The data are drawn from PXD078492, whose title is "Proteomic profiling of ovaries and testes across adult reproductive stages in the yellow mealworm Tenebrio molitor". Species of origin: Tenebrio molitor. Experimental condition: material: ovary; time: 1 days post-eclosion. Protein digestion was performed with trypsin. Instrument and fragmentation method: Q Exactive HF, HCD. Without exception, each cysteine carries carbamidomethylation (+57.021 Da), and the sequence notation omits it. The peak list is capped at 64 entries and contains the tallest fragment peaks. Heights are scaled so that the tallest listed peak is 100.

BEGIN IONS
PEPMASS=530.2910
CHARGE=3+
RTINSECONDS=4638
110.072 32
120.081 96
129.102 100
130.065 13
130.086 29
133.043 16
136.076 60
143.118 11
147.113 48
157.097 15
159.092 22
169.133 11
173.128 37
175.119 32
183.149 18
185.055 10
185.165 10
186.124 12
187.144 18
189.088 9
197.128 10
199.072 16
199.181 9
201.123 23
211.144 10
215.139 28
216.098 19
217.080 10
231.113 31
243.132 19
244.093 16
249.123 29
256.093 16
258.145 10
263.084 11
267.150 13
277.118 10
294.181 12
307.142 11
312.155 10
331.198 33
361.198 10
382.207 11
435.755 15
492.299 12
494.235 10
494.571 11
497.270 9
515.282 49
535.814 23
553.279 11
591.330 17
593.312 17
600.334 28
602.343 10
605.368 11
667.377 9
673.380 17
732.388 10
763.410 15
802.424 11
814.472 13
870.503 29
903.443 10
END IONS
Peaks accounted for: Imm-F 120.081, y1-H2O 129.102, y1-NH3 130.086, y1 147.113, y3-H2O^2 157.097, a2 249.123, y5^2 258.145, b2 277.118, y3 331.198, y9^2 435.755, y10^2 492.299, y5-H2O 497.270, y5 515.282, y11^2 535.814, y12-H2O^2 591.330, y12^2 600.334, y9 870.503
Shortlist:
- EFIESLGGKIPSPSK, probability 99%
PTMs: none
Molecular formula: C72H117N17O23
Calculated monoisotopic mass: 1587.8508 Da
Precursor error: +0.2 ppm
Matched intensity: 42%
Bond coverage: 8 of 14
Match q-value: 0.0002
Protein match: STI1 domain-containing protein (GEV33_003896, A0A8J6HP52)
Observed mass: 1587.851 Da
Order not shown by the fragments: E1-F2, G7-I10, P11-S12, P13-S14